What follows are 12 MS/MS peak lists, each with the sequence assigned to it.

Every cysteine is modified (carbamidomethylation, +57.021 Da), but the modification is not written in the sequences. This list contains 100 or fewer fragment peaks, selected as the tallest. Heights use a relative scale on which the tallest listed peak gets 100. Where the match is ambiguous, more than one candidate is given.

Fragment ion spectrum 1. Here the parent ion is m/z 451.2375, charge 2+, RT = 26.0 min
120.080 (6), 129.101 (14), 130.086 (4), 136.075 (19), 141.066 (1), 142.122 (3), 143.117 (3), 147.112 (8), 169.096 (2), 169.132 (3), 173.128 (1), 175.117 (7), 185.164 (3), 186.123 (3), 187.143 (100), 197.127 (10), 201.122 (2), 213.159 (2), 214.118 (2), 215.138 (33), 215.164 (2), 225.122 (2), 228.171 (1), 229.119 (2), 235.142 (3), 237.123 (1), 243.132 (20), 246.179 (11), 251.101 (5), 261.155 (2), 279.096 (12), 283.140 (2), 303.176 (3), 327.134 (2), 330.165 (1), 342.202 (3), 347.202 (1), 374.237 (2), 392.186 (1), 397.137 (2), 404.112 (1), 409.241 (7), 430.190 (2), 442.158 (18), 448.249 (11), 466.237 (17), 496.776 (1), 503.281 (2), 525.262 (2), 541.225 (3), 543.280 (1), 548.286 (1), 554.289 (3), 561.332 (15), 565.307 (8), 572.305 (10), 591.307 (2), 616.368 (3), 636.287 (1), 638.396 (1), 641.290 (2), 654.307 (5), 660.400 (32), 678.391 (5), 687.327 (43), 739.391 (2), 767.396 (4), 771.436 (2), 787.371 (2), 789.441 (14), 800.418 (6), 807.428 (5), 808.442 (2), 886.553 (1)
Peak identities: 147.112 -> y1 +K; 246.179 -> y2 +V; 409.241 -> y3 +Y; 572.305 -> y4 +Y; 687.327 -> y5 +D; 800.418 -> y6 +I; 215.138 -> b2 +TI; 330.165 -> b3 +D; 129.101 -> y1-H2O; 130.086 -> y1-NH3; 228.171 -> y2-H2O; 197.127 -> b2-H2O; 187.143 -> a2; 201.122 -> internal-ID-CO; 229.119 -> internal-ID; 251.101 -> internal-DY-CO; 279.096 -> internal-DY; 327.134 -> internal-YY; 442.158 -> internal-DYY; 541.225 -> internal-DYYV; 136.075 -> imm Y
Interpretation: TIDYYVK, 99%
Formula: C43H64N8O13
Matched intensity: 58%
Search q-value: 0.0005

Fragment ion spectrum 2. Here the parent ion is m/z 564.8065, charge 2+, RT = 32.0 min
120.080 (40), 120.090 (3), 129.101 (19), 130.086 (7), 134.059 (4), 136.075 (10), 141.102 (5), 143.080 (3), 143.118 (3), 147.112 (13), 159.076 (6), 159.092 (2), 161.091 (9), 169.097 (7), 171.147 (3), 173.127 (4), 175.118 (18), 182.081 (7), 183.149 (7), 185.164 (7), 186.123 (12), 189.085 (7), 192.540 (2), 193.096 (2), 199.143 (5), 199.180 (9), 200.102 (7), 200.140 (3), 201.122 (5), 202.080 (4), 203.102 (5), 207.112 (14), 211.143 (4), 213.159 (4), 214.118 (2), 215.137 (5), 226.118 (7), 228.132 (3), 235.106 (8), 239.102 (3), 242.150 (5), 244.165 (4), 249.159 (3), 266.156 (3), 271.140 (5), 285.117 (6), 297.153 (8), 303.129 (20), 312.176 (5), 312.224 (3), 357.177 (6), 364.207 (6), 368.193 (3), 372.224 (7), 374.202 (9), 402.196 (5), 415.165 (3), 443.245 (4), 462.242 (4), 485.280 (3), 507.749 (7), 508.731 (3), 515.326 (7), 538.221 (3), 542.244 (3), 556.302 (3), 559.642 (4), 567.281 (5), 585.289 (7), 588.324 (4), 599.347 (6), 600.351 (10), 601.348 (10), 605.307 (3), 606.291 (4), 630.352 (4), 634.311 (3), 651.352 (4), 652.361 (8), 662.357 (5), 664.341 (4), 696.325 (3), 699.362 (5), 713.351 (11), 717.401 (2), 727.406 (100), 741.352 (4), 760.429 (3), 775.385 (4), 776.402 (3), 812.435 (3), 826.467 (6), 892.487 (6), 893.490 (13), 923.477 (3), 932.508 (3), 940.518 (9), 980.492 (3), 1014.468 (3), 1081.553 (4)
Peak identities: 175.118 -> y1 +R; 515.326 -> y4 +NLL; 630.352 -> y5 +D; 727.406 -> y6 +P; 364.207 -> y6++; 826.467 -> y7 +V; 940.518 -> y8 +N; 189.085 -> b2 +TS; 303.129 -> b3 +N; 402.196 -> b4 +V; 923.477 -> y8-NH3; 462.242 -> y8-NH3++; 285.117 -> b3-H2O; 161.091 -> a2; 374.202 -> a4
Interpretation: TSNVPDNLLR, 99%
Formula: C47H81N15O17
Matched intensity: 31%
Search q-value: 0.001

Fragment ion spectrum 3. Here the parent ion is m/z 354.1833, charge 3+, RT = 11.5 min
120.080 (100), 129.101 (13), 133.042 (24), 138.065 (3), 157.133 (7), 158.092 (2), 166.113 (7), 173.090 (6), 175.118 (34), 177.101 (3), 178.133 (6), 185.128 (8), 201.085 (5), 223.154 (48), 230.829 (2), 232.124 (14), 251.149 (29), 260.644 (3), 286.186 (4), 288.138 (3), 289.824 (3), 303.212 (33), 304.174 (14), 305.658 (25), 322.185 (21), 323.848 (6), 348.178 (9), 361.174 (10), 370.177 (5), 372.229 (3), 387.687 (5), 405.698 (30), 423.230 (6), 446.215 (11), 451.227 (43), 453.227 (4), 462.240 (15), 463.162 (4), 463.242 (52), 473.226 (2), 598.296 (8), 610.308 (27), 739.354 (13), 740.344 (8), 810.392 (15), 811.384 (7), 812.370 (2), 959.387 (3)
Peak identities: 175.118 -> y1 +R; 303.212 -> y2 +K; 463.242 -> y3 +C; 232.124 -> y3++; 610.308 -> y4 +F; 305.658 -> y4++; 739.354 -> y5 +E; 370.177 -> y5++; 810.392 -> y6 +A; 405.698 -> y6++; 462.240 -> y7++ +I; 251.149 -> b2 +HI; 322.185 -> b3 +A; 451.227 -> b4 +E; 598.296 -> b5 +F; 158.092 -> y1-NH3; 286.186 -> y2-NH3; 446.215 -> y3-NH3; 361.174 -> y5-H2O++; 304.174 -> b3-H2O; 223.154 -> a2; 423.230 -> a4; 348.178 -> precursor-H2O+++; 157.133 -> internal-IA-CO; 173.090 -> internal-AE-CO; 185.128 -> internal-IA; 201.085 -> internal-AE; 120.080 -> imm F; 133.042 -> imm C(cam)
Interpretation: HIAEFCKR, 99%
Formula: C46H73N15O12S
Matched intensity: 88%
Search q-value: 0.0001

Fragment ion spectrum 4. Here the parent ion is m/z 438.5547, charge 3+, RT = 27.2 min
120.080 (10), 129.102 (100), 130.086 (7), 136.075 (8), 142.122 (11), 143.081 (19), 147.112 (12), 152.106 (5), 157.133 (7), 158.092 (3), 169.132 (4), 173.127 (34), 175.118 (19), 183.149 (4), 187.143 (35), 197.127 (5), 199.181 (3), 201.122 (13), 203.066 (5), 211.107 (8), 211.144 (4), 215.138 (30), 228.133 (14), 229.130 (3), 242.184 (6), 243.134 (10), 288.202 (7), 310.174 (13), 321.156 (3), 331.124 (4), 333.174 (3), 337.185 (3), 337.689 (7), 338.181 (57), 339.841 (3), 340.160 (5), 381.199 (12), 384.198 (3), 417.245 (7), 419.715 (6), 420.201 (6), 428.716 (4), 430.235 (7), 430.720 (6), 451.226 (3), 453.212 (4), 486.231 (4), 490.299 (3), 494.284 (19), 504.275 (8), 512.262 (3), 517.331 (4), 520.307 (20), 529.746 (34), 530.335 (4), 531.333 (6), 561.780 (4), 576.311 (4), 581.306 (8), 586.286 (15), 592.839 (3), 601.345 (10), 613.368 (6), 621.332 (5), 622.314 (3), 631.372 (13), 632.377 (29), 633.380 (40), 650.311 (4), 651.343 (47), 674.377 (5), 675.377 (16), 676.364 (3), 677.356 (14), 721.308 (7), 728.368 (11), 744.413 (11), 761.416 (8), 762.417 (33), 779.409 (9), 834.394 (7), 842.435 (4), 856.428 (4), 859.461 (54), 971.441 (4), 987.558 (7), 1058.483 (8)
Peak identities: 175.118 -> y1 +R; 338.181 -> y2 +Y; 453.212 -> y3 +D; 581.306 -> y4 +K; 728.368 -> y5 +F; 856.428 -> y6 +Q; 428.716 -> y6++; 486.231 -> y7++ +D; 1058.483 -> y8 +S; 529.746 -> y8++; 143.081 -> b2 +AA; 586.286 -> b6; 158.092 -> y1-NH3; 321.156 -> y2-NH3; 419.715 -> y6-H2O++; 420.201 -> y6-NH3++; 331.124 -> internal-SDQ; 120.080 -> imm F; 136.075 -> imm Y
Interpretation: AALSDQFKDYR, 99%
Formula: C58H88N16O19
Matched intensity: 22%
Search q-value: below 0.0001

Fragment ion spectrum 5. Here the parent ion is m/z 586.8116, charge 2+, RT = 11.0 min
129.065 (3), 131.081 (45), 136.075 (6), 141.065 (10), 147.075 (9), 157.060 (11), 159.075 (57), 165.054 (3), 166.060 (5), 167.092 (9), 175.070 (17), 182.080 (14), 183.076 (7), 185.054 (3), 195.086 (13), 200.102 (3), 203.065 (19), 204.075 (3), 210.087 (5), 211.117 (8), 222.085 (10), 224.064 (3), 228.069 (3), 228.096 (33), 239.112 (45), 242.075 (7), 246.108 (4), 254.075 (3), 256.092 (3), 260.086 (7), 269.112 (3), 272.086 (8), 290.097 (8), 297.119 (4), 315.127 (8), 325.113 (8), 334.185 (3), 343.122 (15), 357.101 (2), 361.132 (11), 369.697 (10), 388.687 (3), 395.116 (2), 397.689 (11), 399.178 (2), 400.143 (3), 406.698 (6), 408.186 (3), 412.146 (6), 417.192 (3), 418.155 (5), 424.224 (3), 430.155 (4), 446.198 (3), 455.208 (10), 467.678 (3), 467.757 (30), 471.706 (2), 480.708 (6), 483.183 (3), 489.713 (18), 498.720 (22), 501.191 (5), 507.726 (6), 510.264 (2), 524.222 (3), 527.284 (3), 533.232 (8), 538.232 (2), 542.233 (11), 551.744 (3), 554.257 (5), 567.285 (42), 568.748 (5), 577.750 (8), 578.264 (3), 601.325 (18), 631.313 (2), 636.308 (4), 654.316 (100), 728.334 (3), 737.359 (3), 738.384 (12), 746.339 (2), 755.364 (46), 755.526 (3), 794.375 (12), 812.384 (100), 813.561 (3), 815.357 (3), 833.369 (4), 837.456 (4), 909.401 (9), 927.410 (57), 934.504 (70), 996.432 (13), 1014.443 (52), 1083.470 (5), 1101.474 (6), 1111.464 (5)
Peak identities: 601.325 -> y5; 738.384 -> y6 +H; 369.697 -> y6++; 837.456 -> y7 +V; 934.504 -> y8 +P; 467.757 -> y8++; 239.112 -> b2 +TH; 527.284 -> y9-H2O++; 211.117 -> a2
Interpretation: THPVHPELSR, 90%
Formula: C51H81N17O15
Matched intensity: 16%
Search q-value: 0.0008

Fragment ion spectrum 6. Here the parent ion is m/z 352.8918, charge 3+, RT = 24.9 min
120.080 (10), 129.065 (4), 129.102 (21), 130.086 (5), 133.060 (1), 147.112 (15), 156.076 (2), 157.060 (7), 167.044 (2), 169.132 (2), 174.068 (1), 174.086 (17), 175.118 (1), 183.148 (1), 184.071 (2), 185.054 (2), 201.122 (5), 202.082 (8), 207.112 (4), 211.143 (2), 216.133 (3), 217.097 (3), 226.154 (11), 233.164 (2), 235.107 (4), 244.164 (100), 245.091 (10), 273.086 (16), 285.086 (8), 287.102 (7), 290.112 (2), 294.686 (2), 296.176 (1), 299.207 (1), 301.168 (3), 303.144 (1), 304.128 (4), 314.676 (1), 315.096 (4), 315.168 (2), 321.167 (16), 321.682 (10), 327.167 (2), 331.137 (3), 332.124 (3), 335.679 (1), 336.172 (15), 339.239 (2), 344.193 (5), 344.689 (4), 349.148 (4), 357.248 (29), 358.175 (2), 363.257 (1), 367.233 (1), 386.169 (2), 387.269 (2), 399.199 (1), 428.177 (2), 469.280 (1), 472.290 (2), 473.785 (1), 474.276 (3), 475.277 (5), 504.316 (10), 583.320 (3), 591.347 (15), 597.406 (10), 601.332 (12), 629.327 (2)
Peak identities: 175.118 -> y1 +R; 387.269 -> y3 +IV; 597.406 -> y5 +PI; 299.207 -> y5++; 363.257 -> y6++ +K; 472.290 -> y8++ +MS
Interpretation: IMSKPIIVR, 90%
Formula: C48H89N13O11S
Matched intensity: 4%
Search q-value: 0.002

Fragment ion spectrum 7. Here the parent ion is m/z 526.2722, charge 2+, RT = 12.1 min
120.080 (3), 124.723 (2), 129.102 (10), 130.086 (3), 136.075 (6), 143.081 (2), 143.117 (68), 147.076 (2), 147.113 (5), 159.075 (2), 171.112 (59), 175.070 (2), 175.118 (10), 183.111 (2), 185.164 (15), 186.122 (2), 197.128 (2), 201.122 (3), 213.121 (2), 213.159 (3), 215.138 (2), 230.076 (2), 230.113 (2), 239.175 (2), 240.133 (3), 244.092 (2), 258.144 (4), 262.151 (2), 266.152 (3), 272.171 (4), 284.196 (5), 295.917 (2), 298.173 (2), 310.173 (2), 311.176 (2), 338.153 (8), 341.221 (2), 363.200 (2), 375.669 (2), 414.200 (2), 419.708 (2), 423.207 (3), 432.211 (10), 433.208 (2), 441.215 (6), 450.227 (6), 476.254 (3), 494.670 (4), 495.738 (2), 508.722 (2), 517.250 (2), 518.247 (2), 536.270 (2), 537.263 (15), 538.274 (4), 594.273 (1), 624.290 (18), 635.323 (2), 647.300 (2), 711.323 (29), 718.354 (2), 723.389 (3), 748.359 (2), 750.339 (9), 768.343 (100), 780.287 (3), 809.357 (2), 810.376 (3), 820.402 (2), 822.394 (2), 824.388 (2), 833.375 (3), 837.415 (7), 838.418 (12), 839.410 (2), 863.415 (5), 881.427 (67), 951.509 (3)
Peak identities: 175.118 -> y1 +R; 262.151 -> y2 +S; 363.200 -> y3 +T; 450.227 -> y4 +S; 537.263 -> y5 +S; 624.290 -> y6 +S; 711.323 -> y7 +S; 768.343 -> y8 +G; 881.427 -> y9 +L; 441.215 -> y9++; 171.112 -> b2 +AV; 284.196 -> b3 +L; 341.221 -> b4 +G; 433.208 -> y4-NH3; 750.339 -> y8-H2O; 375.669 -> y8-H2O++; 863.415 -> y9-H2O; 432.211 -> y9-H2O++; 143.117 -> a2; 147.076 -> internal-SS-CO; 175.070 -> internal-SS; 185.164 -> internal-VL-CO; 213.159 -> internal-VL; 240.133 -> internal-LGS-H2O; 258.144 -> internal-LGS
Interpretation: AVLGSSSSTSR, 99%
Formula: C41H74N14O18
Matched intensity: 74%
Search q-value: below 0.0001

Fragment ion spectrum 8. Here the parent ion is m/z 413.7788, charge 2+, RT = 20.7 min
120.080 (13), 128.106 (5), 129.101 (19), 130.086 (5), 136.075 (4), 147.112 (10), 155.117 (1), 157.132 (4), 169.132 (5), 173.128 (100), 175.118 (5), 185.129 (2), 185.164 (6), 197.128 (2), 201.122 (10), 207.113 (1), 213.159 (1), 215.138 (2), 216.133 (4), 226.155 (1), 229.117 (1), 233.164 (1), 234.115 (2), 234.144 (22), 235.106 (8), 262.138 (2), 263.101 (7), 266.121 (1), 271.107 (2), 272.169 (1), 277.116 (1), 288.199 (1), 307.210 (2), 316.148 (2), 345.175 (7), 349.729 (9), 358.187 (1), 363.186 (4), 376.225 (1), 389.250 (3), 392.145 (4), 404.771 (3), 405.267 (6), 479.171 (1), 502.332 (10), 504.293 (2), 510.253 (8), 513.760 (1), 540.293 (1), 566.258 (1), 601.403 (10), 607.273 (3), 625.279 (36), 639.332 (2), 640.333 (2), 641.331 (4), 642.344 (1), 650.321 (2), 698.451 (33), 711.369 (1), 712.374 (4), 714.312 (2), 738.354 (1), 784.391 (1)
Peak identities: 175.118 -> y1 +R; 288.199 -> y2 +L; 389.250 -> y3 +T; 502.332 -> y4 +L; 601.403 -> y5 +V; 698.451 -> y6 +P; 349.729 -> y6++; 226.155 -> b2 +KP; 307.210 -> b3-H2O; 404.771 -> precursor-H2O++; 405.267 -> precursor-NH3++
Interpretation: KPVLTLR, 99%
Formula: C38H71N11O9
Matched intensity: 20%
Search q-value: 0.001

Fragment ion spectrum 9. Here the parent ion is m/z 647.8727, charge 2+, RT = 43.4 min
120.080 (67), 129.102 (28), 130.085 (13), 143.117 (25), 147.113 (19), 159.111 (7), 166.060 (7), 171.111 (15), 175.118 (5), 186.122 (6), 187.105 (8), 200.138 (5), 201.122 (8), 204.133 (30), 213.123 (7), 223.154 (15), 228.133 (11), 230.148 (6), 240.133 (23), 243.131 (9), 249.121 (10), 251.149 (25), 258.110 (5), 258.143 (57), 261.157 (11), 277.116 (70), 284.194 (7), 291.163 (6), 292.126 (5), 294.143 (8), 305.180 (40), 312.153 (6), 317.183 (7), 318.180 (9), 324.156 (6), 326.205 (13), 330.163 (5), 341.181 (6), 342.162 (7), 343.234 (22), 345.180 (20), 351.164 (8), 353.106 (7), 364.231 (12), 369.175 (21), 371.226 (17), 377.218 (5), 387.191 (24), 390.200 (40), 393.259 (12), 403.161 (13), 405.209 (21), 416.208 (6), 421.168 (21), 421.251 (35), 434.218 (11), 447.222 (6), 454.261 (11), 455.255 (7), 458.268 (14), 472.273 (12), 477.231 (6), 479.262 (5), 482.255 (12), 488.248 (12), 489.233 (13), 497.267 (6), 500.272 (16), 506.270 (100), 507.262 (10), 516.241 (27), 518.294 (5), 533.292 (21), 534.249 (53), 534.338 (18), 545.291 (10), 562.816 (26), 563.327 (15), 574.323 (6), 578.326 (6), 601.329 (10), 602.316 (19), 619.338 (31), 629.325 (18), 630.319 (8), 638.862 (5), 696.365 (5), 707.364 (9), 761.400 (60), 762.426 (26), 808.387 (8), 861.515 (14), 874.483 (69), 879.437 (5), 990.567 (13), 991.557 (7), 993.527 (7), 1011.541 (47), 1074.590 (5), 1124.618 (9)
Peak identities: 147.113 -> y1 +K; 204.133 -> y2 +G; 305.180 -> y3 +T; 434.218 -> y4 +E; 533.292 -> y5 +V; 761.400 -> y7 +LD; 874.483 -> y8 +L; 1011.541 -> y9 +H; 506.270 -> y9++; 1124.618 -> y10 +I; 562.816 -> y10++; 171.111 -> b2 +GI; 284.194 -> b3 +I; 421.251 -> b4 +H; 534.338 -> b5 +L; 861.515 -> b8 +LDV; 990.567 -> b9 +E; 129.102 -> y1-H2O; 130.085 -> y1-NH3; 186.122 -> y2-H2O; 187.105 -> y2-NH3; 416.208 -> y4-H2O; 993.527 -> y9-H2O; 497.267 -> y9-H2O++; 143.117 -> a2; 393.259 -> a4; 638.862 -> precursor-H2O++; 312.153 -> internal-VET-H2O; 330.163 -> internal-VET; 364.231 -> internal-IIH; 479.262 -> internal-HLLD
Interpretation: GIIHLLDVETGK, 99%
Formula: C58H99N15O18
Matched intensity: 40%
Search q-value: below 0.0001

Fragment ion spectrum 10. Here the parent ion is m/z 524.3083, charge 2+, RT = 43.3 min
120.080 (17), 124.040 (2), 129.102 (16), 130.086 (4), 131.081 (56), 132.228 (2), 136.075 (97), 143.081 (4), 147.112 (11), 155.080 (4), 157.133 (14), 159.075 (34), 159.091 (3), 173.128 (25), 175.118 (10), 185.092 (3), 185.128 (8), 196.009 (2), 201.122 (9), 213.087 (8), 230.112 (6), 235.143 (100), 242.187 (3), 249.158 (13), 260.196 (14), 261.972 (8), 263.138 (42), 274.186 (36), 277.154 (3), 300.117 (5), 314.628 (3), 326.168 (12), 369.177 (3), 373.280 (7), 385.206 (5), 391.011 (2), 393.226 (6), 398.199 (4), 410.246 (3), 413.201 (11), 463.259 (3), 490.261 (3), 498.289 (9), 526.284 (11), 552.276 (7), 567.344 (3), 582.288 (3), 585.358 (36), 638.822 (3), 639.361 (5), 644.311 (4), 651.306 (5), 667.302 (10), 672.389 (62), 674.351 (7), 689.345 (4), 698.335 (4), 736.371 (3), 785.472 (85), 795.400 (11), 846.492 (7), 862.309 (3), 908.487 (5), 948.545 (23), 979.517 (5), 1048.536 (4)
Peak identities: 147.112 -> y1 +K; 260.196 -> y2 +L; 373.280 -> y3 +I; 585.358 -> y5 +PD; 672.389 -> y6 +S; 785.472 -> y7 +I; 948.545 -> y8 +Y; 263.138 -> b2 +VY; 463.259 -> b4 +IS; 129.102 -> y1-H2O; 130.086 -> y1-NH3; 242.187 -> y2-H2O; 567.344 -> y5-H2O; 235.143 -> a2; 173.128 -> internal-IS-CO; 185.092 -> internal-SP; 201.122 -> internal-IS; 213.087 -> internal-PD; 249.158 -> internal-YI-CO; 277.154 -> internal-YI; 300.117 -> internal-SPD; 326.168 -> internal-PDI; 413.201 -> internal-ISPD; 136.075 -> imm Y
Interpretation: VYISPDILK, 99%
Formula: C50H82N10O14
Matched intensity: 63%
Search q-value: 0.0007

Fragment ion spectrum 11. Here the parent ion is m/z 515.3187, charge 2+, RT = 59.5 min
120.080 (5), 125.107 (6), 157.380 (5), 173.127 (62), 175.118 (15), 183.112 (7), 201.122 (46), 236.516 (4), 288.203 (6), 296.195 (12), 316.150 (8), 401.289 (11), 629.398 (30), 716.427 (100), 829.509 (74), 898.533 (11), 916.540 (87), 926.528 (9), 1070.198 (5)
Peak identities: 175.118 -> y1 +R; 288.203 -> y2 +L; 401.289 -> y3 +L; 629.398 -> y5 +DL; 716.427 -> y6 +S; 829.509 -> y7 +L; 916.540 -> y8 +S; 201.122 -> b2 +LS; 898.533 -> y8-H2O; 183.112 -> b2-H2O; 296.195 -> b3-H2O; 173.127 -> a2; 316.150 -> internal-LSD
Interpretation: LSLSDLLLR, 99%
Formula: C46H84N12O14
Matched intensity: 93%
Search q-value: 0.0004

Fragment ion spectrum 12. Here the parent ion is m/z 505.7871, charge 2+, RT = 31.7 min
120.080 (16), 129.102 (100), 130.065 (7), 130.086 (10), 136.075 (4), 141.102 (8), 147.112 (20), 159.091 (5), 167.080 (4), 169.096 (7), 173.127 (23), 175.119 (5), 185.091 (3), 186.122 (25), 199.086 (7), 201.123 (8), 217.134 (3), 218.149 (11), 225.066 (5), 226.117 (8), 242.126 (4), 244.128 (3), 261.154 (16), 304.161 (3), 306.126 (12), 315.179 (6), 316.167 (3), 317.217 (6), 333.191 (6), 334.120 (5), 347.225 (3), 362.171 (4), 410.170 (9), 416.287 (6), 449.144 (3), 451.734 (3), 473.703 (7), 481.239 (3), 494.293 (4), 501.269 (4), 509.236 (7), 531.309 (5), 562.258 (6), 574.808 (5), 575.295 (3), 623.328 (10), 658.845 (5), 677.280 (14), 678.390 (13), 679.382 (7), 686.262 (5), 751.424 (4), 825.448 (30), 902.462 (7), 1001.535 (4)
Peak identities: 147.112 -> y1 +K; 218.149 -> y2 +A; 317.217 -> y3 +V; 416.287 -> y4 +V; 531.309 -> y5 +D; 825.448 -> y7 +FF; 186.122 -> b2 +GK; 333.191 -> b3 +F; 129.102 -> y1-H2O; 130.086 -> y1-NH3; 201.123 -> y2-NH3; 169.096 -> b2-NH3; 315.179 -> b3-H2O; 316.167 -> b3-NH3; 362.171 -> internal-FDV; 410.170 -> internal-FFD; 509.236 -> internal-FFDV; 120.080 -> imm F
Interpretation: GKFFDVVAK, 99%
Formula: C49H75N11O12
Matched intensity: 54%
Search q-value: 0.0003

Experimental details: Sample from Caenorhabditis elegans. Experimental condition: material: embryos; treatment: heat stress (26 °C); extract: GFP-Trap immunoprecipitation. The protease used was trypsin. The fragmentation method was HCD, and the measurements were made on Orbitrap Exploris 480.